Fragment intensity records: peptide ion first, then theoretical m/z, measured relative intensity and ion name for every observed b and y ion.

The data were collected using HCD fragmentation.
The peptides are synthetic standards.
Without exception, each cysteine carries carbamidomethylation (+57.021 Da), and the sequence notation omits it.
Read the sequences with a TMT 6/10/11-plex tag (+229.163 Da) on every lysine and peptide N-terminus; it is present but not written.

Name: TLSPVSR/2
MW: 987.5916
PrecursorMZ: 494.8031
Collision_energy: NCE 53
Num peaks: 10
175.119 84 y1
262.151 16 y2
331.218 86 b1
361.219 3 y3
444.302 73 b2
458.272 20 y4
531.334 100 b3
545.304 8 y5
628.387 2 b4
658.388 5 y6

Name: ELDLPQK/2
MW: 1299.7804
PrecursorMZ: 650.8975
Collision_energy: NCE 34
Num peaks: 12
359.213 25 b1
376.276 19 y1
472.297 11 b2
504.334 5 y2
587.324 100 b3
601.387 75 y3
700.408 39 b4
714.471 53 y4
797.461 2 b5
829.498 10 y5
925.519 5 b6
942.582 12 y6

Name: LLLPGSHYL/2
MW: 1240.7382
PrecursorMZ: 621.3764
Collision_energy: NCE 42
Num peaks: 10
295.165 5 y2
343.254 37 b1
432.224 4 y3
456.338 80 b2
474.297 2 b7(2+)
569.422 100 b3
666.475 2 b4
673.330 3 y6
723.497 20 b5
810.529 26 b6

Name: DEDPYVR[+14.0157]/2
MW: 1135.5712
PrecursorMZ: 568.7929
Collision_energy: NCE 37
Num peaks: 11
189.135 67 y1
288.203 3 y2
345.197 16 b1
474.240 12 b2
548.319 97 y4
589.267 100 b3
663.346 2 y5
686.319 8 b4
792.389 2 y6
849.383 11 b5
948.451 2 b6